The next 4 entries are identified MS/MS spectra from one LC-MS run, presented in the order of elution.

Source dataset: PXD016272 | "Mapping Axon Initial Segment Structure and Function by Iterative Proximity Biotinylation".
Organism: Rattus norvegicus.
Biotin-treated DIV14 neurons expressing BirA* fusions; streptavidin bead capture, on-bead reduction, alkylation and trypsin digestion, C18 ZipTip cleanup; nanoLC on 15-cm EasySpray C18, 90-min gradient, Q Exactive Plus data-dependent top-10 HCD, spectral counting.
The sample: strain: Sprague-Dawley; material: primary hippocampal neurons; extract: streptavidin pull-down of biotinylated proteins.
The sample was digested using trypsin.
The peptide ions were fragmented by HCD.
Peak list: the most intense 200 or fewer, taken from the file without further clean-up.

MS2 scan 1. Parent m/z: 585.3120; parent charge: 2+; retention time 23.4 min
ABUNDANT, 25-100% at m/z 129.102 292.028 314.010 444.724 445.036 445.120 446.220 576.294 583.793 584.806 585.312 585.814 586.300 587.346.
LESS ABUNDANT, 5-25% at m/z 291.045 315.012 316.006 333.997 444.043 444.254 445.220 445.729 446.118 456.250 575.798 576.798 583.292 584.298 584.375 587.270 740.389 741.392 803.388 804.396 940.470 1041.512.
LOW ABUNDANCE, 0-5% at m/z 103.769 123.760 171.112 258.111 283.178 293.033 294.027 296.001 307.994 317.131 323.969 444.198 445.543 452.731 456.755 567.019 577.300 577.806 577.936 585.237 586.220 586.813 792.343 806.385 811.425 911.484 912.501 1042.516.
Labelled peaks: 740.389 y8 | 811.425 y9 +A | 940.470 y10 +E | 1041.512 y11 +T | 129.102 y1-H2O | 576.294 parent-H2O++ | 585.312 parent++ | 576.798 parent-H2O++ isotope | 577.300 parent-H2O++ 2nd isotope | 577.806 parent-H2O++ 3rd isotope | 585.814 parent++ isotope | 741.392 y8 isotope | 1042.516 y11 isotope
Proposed sequence: KTEAPAAGPEAK
Confidence in the match: 90%

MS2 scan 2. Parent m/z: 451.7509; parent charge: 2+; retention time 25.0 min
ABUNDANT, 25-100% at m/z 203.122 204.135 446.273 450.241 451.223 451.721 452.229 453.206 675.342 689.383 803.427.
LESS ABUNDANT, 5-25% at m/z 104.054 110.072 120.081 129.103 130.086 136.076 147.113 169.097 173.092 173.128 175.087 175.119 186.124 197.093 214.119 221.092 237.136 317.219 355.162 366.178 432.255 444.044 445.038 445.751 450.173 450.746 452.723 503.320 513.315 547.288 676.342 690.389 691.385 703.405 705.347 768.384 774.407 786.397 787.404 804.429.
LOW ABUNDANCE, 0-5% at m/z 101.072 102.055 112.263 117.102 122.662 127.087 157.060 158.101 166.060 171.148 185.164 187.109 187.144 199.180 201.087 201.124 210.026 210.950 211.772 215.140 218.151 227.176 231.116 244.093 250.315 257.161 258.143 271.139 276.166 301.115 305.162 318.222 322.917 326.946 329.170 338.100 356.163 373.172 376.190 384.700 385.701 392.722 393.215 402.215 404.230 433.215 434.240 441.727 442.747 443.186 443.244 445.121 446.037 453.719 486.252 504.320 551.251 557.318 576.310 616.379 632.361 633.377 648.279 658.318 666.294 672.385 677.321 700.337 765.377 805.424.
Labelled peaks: 147.113 y1 +K | 204.135 y2 +G | 317.219 y3 +I | 503.320 y5 +SV | 632.361 y6 +E | 689.383 y7 +G | 803.427 y8 +N | 402.215 y8++ | 214.119 b2 +VN | 271.139 b3 +G | 129.103 y1-H2O | 130.086 y1-NH3 | 187.109 y2-NH3 | 786.397 y8-NH3 | 393.215 y8-H2O++ | 197.093 b2-NH3 | 186.124 a2 | 442.747 parent-H2O++ | 301.115 int NGE | 373.172 int GESV | 102.055 Imm-E | 318.222 y3 isotope | 504.320 y5 isotope | 690.389 y7 isotope | 787.404 y8-NH3 isotope | 804.429 y8 isotope
Proposed sequence: VNGESVIGK
Confidence in the match: 99%

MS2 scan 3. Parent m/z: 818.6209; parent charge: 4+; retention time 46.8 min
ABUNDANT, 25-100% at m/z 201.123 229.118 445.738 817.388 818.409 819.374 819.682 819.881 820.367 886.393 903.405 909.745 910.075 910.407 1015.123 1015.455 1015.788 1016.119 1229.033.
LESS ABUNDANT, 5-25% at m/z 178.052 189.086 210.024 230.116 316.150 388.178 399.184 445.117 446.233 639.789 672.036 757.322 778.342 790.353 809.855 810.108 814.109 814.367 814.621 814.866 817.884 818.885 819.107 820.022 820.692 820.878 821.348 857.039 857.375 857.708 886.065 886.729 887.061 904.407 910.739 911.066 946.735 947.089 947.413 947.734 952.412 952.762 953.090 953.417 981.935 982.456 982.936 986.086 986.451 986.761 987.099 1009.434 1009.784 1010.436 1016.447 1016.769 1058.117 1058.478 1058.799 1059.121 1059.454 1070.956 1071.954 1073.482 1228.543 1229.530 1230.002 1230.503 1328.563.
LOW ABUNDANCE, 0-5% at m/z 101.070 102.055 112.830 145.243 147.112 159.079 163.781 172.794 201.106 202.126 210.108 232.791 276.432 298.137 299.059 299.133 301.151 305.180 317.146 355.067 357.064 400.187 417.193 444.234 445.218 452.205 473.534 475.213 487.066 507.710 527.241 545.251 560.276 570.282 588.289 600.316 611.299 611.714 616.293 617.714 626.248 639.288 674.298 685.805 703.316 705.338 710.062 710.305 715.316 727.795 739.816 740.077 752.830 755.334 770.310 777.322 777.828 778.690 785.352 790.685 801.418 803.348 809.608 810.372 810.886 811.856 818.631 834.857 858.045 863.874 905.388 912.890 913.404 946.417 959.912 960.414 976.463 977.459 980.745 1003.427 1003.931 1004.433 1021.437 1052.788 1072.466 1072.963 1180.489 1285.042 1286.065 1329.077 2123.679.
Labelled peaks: 147.112 y1 +K | 305.180 y3 +SA | 903.405 y8 | 452.205 y8++ | 1073.482 y10 +AV | 685.805 y12++ +HC[Carbamidomethyl] | 959.912 y18++ | 1003.427 y19++ +S | 1071.954 y20++ +H | 1228.543 y23++ +PSE | 1285.042 y24++ +L | 857.039 y24+++ | 1328.563 y25++ +S | 886.065 y25+++ | 909.745 y26+++ +A | 952.412 y27+++ +Q | 986.086 y28+++ +T | 1015.123 y29+++ +S | 1058.117 y30+++ +E | 229.118 b2 +VE | 316.150 b3 +S | 417.193 b4 +T | 545.251 b5 +Q | 616.293 b6 +A | 703.316 b7 +S | 757.322 b22+++ | 790.353 b23+++ +V | 946.735 b27+++ | 298.137 b3-H2O | 399.184 b4-H2O | 527.241 b5-H2O | 982.456 b10-H2O | 201.123 a2 | 588.289 a6 | 814.109 parent-H2O++++ | 814.367 parent-NH3++++ | 189.086 int ST | 301.151 int TQA | 388.178 int STQA | 101.070 Imm-Q | 102.055 Imm-E | 202.126 a2 isotope | 400.187 b4-H2O isotope | 790.685 b23+++ isotope | 814.621 parent-NH3++++ isotope | 814.866 parent-NH3++++ 2nd isotope | 857.375 y24+++ isotope | 857.708 y24+++ 2nd isotope | 858.045 y24+++ 3rd isotope | 886.393 y25+++ isotope | 886.729 y25+++ 2nd isotope | 887.061 y25+++ 3rd isotope | 904.407 y8 isotope | 910.075 y26+++ isotope | 910.407 y26+++ 2nd isotope | 910.739 y26+++ 3rd isotope | 960.414 y18++ isotope | 1003.931 y19++ isotope | 1004.433 y19++ 2nd isotope | 1015.455 y29+++ isotope | 1015.788 y29+++ 2nd isotope | 1016.119 y29+++ 3rd isotope
Proposed sequence: VESTQASLPSEHSSLSSSSHC[Carbamidomethyl]AVPEENESAK
Confidence in the match: 90%

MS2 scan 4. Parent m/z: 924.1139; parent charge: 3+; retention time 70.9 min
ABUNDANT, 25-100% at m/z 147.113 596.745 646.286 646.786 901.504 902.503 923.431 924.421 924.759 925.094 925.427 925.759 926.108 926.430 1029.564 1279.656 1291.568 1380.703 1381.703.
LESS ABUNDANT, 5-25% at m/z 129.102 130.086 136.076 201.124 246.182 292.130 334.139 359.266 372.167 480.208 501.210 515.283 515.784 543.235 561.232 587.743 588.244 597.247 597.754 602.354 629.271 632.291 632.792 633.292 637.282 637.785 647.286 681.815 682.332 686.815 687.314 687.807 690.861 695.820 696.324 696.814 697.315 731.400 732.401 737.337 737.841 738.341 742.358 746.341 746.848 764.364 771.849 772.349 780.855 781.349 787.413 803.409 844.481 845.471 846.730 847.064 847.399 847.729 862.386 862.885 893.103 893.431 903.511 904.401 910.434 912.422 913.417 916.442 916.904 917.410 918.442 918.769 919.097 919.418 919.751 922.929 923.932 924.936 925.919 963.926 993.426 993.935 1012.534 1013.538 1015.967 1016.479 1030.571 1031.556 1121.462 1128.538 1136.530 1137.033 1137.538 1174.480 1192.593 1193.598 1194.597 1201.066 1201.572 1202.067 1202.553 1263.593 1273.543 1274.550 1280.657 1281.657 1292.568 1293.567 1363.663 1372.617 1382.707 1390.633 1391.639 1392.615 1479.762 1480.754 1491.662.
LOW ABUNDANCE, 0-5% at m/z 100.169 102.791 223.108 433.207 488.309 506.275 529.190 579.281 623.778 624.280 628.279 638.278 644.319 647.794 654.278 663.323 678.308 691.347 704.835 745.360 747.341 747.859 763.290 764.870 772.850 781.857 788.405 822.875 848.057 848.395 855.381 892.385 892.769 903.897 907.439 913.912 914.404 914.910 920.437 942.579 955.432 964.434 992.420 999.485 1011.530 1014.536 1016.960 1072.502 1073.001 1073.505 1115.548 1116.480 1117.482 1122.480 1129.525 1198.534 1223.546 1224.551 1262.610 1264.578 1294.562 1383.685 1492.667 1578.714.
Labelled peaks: 147.113 y1 +K | 246.182 y2 +V | 359.266 y3 +I | 488.309 y4 +E | 602.354 y5 +N | 731.400 y6 +E | 844.481 y7 +L | 901.504 y8 +G | 1029.564 y9 +Q | 515.283 y9++ | 1279.656 y11 +SY | 1380.703 y12 +T | 690.861 y12++ | 1479.762 y13 +V | 992.420 b10 | 1121.462 b11 +E | 561.232 b11++ | 596.745 b12++ +A | 1291.568 b13 +V | 646.286 b13++ | 1390.633 b14 +V | 695.820 b14++ | 746.341 b15++ +T | 1578.714 b16 +S | 963.926 b19++ +YQG | 129.102 y1-H2O | 130.086 y1-NH3 | 1012.534 y9-NH3 | 506.275 y9-H2O++ | 1363.663 y12-NH3 | 529.190 b6-H2O | 1174.480 b12-H2O | 587.743 b12-H2O++ | 1273.543 b13-H2O | 637.282 b13-H2O++ | 1372.617 b14-H2O | 686.815 b14-H2O++ | 737.337 b15-H2O++ | 780.855 b16-H2O++ | 862.386 b17-H2O++ | 955.432 b19-NH3++ | 918.442 parent-NH3+++ | 201.124 int VT | 292.130 int YQ | 480.208 int TSYQ | 136.076 Imm-Y | 515.784 y9++ isotope | 588.244 b12-H2O++ isotope | 597.247 b12++ isotope | 597.754 b12++ 2nd isotope | 637.785 b13-H2O++ isotope | 646.786 b13++ isotope | 647.286 b13++ 2nd isotope | 687.314 b14-H2O++ isotope | 696.324 b14++ isotope | 732.401 y6 isotope | 737.841 b15-H2O++ isotope | 738.341 b15-H2O++ 2nd isotope | 746.848 b15++ isotope | 862.885 b17-H2O++ isotope | 902.503 y8 isotope | 903.511 y8 2nd isotope | 918.769 parent-NH3+++ isotope | 919.097 parent-NH3+++ 2nd isotope | 964.434 b19++ isotope | 1013.538 y9-NH3 isotope | 1014.536 y9-NH3 2nd isotope | 1030.571 y9 isotope | 1274.550 b13-H2O isotope | 1280.657 y11 isotope | 1281.657 y11 2nd isotope | 1292.568 b13 isotope | 1293.567 b13 2nd isotope | 1294.562 b13 3rd isotope | 1381.703 y12 isotope | 1382.707 y12 2nd isotope | 1391.639 b14 isotope | 1480.754 y13 isotope
Proposed sequence: EGSGDTTDKTEAVVTSYQGLENEIVK
Confidence in the match: 99%